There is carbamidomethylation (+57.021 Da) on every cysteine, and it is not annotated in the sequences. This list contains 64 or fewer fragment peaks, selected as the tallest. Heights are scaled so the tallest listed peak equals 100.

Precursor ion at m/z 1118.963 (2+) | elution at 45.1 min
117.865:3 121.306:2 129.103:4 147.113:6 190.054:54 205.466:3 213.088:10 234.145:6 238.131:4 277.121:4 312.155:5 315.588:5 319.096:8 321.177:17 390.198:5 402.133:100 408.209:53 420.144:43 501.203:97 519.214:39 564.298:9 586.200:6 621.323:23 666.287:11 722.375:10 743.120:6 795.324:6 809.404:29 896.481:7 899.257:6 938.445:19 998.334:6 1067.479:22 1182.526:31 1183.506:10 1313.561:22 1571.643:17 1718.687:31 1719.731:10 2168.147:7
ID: (+42.01)-M(+15.99)ETVFEEMDEESTGGVSSSK
Match confidence: confident
PTMs: acetylation on the N-terminus and oxidation on M1
Molecular formula: C90H141N21O41S2
Theoretical neutral mass: 2235.9035 Da
From protein: XK-related protein 3 (XKR3, Q5GH77)
Position in protein: 1-20
Precursor neutral mass: 2235.911 Da
Matched peaks: 129.103: y1-H2O; 147.113: y1; 190.054: b1; 234.145: y2; 277.121: int FE; 319.096: b2; 321.177: y3; 390.198: y4-H2O; 402.133: b3-H2O; 408.209: y4; 420.144: b3; 501.203: b4-H2O; 519.214: b4; 564.298: y6; 621.323: y7; 666.287: b5; 722.375: y8; 795.324: b6; 809.404: y9; 938.445: y10; 1067.479: y11; 1182.526: y12; 1313.561: y13; 1571.643: y15; 1718.687: y16

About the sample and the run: Derived from Homo sapiens. Cleaved with trypsin. MS/MS fragmentation: HCD.